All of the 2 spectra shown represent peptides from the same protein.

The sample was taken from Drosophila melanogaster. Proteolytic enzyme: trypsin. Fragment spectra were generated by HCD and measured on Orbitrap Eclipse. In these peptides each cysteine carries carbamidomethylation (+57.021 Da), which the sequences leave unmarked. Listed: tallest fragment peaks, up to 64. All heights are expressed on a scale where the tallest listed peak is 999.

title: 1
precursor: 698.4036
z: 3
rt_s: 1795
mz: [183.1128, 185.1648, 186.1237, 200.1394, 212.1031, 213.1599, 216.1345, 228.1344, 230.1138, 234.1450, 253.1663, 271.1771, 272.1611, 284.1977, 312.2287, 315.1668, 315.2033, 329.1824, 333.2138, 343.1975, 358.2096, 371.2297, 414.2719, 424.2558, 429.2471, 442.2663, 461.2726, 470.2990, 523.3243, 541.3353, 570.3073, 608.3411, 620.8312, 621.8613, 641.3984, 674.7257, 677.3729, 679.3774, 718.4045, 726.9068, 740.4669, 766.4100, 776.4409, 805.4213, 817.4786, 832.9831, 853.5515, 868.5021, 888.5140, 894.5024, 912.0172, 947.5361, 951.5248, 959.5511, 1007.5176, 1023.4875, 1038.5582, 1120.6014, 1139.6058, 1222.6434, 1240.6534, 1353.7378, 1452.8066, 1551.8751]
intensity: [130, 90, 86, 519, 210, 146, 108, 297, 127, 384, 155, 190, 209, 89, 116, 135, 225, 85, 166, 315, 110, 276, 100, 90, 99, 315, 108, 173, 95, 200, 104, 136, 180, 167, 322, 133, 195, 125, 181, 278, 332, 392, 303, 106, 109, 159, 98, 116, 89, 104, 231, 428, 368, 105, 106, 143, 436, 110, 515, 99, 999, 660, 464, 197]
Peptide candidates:
1. AKASAIVVITTSGKSAFQVSK, almost certain, 99%
Fragment assignments: {"183.1128": "b2-NH3", "185.1648": "int. IV-CO", "186.1237": "int. GK", "200.1394": "b2", "212.1031": "int. ASA-H2O", "213.1599": "int. IV", "216.1345": "y2-H2O", "228.1344": "int. QV", "230.1138": "int. ASA", "234.1450": "y2", "253.1663": "b3-H2O", "271.1771": "b3", "272.1611": "int. SAI", "284.1977": "int. AIV", "312.2287": "int. IVV", "315.1668": "int. QVS", "315.2033": "y3-H2O", "333.2138": "y3", "343.1975": "int. ASAI", "358.2096": "b4", "371.2297": "int. SAIV", "429.2471": "b5", "461.2726": "y4", "570.3073": "y11++", "608.3411": "y5", "620.8312": "y12++", "641.3984": "b7", "674.7257": "y20+++", "677.3729": "y13++", "679.3774": "y6", "726.9068": "y14++", "740.4669": "b8", "766.4100": "y7", "776.4409": "y15++", "832.9831": "y16++", "853.5515": "b9", "868.5021": "y17++", "894.5024": "y8", "912.0172": "y18++", "947.5361": "y19++", "951.5248": "y9", "1038.5582": "y10", "1139.6058": "y11", "1222.6434": "y12-H2O", "1240.6534": "y12", "1353.7378": "y13", "1452.8066": "y14", "1551.8751": "y15"}

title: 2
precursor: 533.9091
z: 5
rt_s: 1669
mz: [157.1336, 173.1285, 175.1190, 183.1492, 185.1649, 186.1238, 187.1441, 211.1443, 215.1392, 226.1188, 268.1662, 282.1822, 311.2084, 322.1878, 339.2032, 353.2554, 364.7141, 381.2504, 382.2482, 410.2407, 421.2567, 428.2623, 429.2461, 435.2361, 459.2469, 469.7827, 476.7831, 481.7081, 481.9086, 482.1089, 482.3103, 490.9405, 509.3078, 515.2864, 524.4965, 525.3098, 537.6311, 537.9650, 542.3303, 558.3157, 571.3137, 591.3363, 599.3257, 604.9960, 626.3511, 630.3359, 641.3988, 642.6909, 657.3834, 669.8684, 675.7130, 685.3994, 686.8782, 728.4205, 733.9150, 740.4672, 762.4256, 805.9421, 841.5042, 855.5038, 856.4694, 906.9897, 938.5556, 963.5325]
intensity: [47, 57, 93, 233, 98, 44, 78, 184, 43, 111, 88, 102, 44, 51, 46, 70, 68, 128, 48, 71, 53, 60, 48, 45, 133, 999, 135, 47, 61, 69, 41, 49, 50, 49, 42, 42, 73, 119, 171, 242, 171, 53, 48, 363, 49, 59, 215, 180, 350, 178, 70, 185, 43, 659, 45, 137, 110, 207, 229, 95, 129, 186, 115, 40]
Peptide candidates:
1. AKASAIVVITTSGKSAFQVSKYRPR, almost certain, 99%
Fragment assignments: {"175.1190": "y1", "429.2461": "b5", "537.6311": "y14+++", "537.9650": "y14+++ M+1", "542.3303": "b6", "571.3137": "y15+++", "591.3363": "y4", "604.9960": "y16+++", "626.3511": "y10++", "641.3988": "b7", "642.6909": "y17+++", "669.8684": "y11++", "675.7130": "y18+++", "733.9150": "y12++", "740.4672": "b8", "762.4256": "y13++", "805.9421": "y14++", "856.4694": "y15++", "906.9897": "y16++", "963.5325": "y17++"}
Probably mixed in: GAPLAVVHFR (2+), giving b3 226.1188, y2 322.1878, b4 339.2032, b5 410.2407, y3 459.2469, b6 509.3078, y4 558.3157, y5 657.3834, y6 728.4205, y7 841.5042, y8 938.5556

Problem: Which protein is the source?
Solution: Pyruvate kinase (Pyk, O62619).

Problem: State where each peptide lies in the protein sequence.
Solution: AKASAIVVITTSGKSAFQVSK (425-445), AKASAIVVITTSGKSAFQVSKYRPR (425-449).

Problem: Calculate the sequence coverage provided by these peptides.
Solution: Coverage 5% (25/533 residues).